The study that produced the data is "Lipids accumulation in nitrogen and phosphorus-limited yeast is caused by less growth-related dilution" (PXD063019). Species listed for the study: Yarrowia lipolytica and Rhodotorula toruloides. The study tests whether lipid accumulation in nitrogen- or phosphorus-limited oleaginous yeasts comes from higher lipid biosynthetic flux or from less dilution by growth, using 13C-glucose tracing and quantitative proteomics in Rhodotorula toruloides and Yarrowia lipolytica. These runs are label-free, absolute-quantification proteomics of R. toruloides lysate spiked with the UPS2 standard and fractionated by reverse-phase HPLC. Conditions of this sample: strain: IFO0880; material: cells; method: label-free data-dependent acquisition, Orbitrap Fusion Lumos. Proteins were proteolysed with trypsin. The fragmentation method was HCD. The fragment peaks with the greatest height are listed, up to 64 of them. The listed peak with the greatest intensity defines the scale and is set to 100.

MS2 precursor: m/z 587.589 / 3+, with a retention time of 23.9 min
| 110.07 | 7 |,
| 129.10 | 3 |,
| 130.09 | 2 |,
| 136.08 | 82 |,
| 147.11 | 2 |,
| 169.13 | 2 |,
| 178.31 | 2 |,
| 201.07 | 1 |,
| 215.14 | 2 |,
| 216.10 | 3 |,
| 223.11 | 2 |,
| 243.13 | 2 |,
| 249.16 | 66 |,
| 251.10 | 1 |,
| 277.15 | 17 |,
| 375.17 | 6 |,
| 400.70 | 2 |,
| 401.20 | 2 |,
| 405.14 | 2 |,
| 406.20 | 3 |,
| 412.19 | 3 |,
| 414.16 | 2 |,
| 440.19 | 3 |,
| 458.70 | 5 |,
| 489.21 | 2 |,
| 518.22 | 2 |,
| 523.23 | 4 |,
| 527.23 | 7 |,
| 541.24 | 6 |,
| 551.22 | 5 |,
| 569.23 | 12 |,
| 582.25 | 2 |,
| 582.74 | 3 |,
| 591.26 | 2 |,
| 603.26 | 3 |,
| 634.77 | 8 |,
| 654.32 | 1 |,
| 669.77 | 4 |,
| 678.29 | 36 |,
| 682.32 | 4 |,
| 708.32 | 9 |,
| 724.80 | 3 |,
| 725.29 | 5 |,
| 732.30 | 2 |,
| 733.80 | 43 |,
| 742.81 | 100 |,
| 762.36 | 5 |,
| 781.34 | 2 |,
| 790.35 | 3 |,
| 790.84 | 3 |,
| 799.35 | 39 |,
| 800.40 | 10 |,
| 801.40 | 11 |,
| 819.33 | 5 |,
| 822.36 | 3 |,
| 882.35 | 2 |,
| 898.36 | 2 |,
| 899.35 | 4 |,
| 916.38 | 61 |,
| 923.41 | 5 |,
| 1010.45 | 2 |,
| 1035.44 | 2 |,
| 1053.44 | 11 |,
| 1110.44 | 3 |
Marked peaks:
110.07	Imm-H
129.10	y1-18
130.09	y1-17
136.08	Imm-Y
147.11	y1
215.14	internal LE-28
216.10	internal SQ
243.13	internal LE
249.16	a2
277.15	b2
375.17	y2
406.20	b3
440.19	internal SSQH
458.70	y7^2
489.21	y3
518.22	y8-18^2
527.23	y8^2
582.25	y9-18^2
582.74	y9-17^2
591.26	y9^2
603.26	y4
634.77	y10^2
669.77	y11-17^2
678.29	y11^2
708.32	b6
732.30	y5
733.80	y12-18^2
742.81	y12^2
790.35	y13-18^2
790.84	y13-17^2
799.35	y13^2
819.33	y6
898.36	y7-18
899.35	y7-17
916.38	y7
1035.44	y8-18
1053.44	y8
Suggested sequence: YLESSQHPSENNC(+125.05)K (0.99)
Modified residues: N-ethylmaleimide on C13 | Formula: C73H109N21O28S | Monoisotopic mass: 1759.7472 Da | Share of listed intensity explained: 84% | Cleavages seen: 13 of 13 | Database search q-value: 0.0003 | Order not shown by the fragments: none